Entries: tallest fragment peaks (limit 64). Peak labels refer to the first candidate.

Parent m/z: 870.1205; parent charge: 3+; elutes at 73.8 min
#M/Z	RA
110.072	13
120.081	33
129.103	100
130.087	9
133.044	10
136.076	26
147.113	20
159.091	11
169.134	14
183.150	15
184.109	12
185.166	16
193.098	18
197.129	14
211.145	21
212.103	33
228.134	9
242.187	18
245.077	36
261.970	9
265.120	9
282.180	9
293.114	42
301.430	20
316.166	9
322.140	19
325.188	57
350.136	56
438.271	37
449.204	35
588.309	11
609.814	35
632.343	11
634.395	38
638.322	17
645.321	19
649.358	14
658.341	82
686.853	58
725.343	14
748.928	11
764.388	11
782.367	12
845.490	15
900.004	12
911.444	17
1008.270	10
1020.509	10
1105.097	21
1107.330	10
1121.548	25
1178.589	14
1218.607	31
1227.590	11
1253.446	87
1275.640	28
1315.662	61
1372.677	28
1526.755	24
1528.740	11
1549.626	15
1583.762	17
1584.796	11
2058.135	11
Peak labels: 129.103 -> y_1-H2O, 130.087 -> y_1-NH3, 136.076 -> imm(Y), 147.113 -> y_1, 159.091 -> imm(W), 193.098 -> a_1, 322.140 -> a_2, 325.188 -> internal-PLN, 350.136 -> b_2, 438.271 -> internal-PLNL, 449.204 -> b_3, 609.814 -> y_10^2, 645.321 -> b_5, 658.341 -> y_11^2, 725.343 -> y_6, 1121.548 -> y_9, 1218.607 -> y_10, 1315.662 -> y_11, 1526.755 -> y_13
Leading candidate: [+57.0215]-YEVPVPLNLPNPPPLWGEQTYK
Confidence: long shot
Competing matches: YE[+57.0215]VPVPLNLPNPPPLWGEQTYK (long shot)
Observed mass: 2607.340 Da

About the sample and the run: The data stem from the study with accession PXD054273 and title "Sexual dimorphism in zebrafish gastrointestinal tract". The sample originates from Danio rerio. The sample: material: gastrointestinal tract. Proteolytic enzyme: trypsin. Instrument: Q Exactive HF, HCD.